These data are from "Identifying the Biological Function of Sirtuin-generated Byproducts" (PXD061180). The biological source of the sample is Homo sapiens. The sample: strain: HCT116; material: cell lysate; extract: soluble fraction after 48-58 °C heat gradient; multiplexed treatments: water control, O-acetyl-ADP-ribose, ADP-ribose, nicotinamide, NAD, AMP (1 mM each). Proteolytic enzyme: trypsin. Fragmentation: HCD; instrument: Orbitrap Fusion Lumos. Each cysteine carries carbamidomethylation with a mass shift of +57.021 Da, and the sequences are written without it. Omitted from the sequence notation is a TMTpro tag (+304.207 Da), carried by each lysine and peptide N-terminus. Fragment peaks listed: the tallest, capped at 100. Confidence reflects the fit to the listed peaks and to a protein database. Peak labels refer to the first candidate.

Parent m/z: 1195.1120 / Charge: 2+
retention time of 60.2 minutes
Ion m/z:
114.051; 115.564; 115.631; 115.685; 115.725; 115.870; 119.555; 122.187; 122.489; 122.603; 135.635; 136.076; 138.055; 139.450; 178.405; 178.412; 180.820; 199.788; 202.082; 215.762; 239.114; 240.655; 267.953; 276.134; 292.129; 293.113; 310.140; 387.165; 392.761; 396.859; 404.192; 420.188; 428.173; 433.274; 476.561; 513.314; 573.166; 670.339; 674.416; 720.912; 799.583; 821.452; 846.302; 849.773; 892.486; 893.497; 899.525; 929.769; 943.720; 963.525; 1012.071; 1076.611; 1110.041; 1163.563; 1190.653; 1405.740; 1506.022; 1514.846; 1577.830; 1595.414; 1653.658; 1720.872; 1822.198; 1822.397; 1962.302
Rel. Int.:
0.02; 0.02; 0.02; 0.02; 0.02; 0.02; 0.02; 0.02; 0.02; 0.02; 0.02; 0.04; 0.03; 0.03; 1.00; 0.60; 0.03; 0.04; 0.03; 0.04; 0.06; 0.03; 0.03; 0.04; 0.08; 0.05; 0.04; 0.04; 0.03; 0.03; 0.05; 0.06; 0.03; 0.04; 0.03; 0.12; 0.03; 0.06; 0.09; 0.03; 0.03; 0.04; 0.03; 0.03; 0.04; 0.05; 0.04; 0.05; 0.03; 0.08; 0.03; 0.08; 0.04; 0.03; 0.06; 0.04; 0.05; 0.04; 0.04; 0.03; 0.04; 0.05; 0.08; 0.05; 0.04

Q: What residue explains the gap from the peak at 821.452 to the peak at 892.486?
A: The spacing of 71.034 matches alanine (A), whose residue mass is 71.037.

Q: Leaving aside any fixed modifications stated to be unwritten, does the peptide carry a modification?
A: The answer is yes: oxidation on M4.

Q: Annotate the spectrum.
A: 674.416 b3, 963.525 b6, 1076.611 b7, 292.129 y2-H2O, 1190.653 b8, 420.188 y3-H2O, 293.113 y2-NH3, 310.140 y2, 892.486 b5, 136.076 Y immonium, 1405.740 b10, 821.452 b4, 1577.830 b12, 433.274 b1, 899.525 b6-CH4SO

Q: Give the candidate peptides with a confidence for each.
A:
  QQIM[Oxidation]AALNSQTAVQFQQY - 0.99